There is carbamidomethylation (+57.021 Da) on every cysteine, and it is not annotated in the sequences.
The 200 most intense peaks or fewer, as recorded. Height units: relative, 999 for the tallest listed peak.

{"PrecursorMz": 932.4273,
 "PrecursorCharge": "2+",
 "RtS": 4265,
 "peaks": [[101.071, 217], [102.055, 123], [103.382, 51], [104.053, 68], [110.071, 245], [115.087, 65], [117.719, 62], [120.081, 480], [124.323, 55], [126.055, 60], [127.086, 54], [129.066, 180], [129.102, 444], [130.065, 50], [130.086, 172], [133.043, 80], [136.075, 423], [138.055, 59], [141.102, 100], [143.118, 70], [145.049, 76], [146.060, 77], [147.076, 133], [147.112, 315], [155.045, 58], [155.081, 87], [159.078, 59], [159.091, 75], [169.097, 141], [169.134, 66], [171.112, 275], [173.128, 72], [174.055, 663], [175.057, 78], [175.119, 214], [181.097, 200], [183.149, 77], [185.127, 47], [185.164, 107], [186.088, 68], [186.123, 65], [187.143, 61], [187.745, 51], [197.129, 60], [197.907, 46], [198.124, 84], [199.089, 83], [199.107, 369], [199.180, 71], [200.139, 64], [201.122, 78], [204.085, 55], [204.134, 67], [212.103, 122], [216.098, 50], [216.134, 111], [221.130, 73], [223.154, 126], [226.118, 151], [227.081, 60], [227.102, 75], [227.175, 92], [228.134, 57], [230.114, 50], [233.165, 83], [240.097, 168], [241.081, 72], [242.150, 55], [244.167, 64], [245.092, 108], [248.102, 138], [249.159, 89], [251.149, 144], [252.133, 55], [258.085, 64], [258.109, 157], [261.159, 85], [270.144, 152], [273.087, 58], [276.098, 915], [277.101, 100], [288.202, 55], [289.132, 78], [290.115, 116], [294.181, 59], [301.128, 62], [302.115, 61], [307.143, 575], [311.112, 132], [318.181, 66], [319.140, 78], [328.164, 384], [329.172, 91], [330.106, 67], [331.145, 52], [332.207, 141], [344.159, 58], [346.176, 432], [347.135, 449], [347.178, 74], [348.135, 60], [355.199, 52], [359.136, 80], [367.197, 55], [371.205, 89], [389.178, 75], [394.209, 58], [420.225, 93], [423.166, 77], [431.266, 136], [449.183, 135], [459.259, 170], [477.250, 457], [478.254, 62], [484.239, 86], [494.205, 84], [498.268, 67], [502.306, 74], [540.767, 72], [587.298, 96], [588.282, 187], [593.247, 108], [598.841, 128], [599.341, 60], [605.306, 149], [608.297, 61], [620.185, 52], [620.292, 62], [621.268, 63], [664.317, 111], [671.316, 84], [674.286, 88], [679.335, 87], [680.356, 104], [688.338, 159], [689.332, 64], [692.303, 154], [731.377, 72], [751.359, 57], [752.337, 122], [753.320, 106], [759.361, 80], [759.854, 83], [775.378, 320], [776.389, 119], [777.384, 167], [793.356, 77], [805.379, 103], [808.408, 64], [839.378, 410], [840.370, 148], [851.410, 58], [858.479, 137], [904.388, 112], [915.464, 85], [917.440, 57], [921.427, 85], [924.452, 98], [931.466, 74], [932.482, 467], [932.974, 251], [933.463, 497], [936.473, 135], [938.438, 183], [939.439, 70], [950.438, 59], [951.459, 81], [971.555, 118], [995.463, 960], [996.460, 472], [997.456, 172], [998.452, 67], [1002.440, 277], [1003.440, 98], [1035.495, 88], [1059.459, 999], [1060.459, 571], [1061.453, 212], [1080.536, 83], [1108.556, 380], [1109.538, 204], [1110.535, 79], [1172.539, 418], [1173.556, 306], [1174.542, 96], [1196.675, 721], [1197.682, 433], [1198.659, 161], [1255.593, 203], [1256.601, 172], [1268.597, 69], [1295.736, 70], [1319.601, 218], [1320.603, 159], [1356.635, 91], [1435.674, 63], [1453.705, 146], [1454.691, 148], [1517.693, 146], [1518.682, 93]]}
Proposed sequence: GW[Dioxidation]APTFLGYSM[Oxidation]QGLCK (0.90)
Elemental formula: C83H122N20O25S2; Error: +3.7 ppm; Matched intensity: 45%; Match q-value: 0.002; From protein: Solute carrier family 25 member 3 (SLC25A3, Q00325); Residues: 122-137; Observed mass: 1862.840 Da; Order taken from the database: G1-W2, P4-T5
Assignments:
1059.459	y9
995.463	y9-CH4SO
276.098	b2
307.143	y2
1060.459	y9 M+1
120.081	imm F
996.460	y9-CH4SO M+1
477.250	y4
347.135	b3
129.102	y1-H2O
346.176	internal PTF
136.075	imm Y
1172.539	y10
839.378	y7
328.164	internal PTF-H2O
775.378	y7-CH4SO
147.112	y1
1002.440	y8
1319.601	y11
101.071	imm Q
588.282	y5-NH3
938.438	y8-CH4SO
997.456	y9-CH4SO M+2
130.086	y1-NH3
459.259	internal PTFL
688.338	y6-CH4SO
1320.603	y11 M+1
692.303	b6
270.144	internal APT
605.306	y5
1453.705	y13-CH4SO
1517.693	y13
248.102	a2
752.337	y6
290.115	y2-NH3
805.379	b7
277.101	b2 M+1
1003.440	y8 M+1
420.225	y3
674.286	b6-H2O
133.043	imm C(cam)
759.361	y13++
319.140	a3
289.132	y2-H2O
159.091	imm W
347.178	internal PTF M+1
939.439	y8-CH4SO M+1
104.053	imm M
998.452	y9-CH4SO M+3
318.181	internal FLG
258.085	b2-H2O
478.254	y4 M+1
348.135	b3 M+1
252.133	internal APT-H2O
331.145	internal GLC

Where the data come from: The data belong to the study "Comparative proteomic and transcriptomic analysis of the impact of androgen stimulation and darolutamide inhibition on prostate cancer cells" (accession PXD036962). The material is from Homo sapiens. Cleaved with trypsin. For these measurements the instrument was Q Exactive Plus and fragmentation was done by HCD.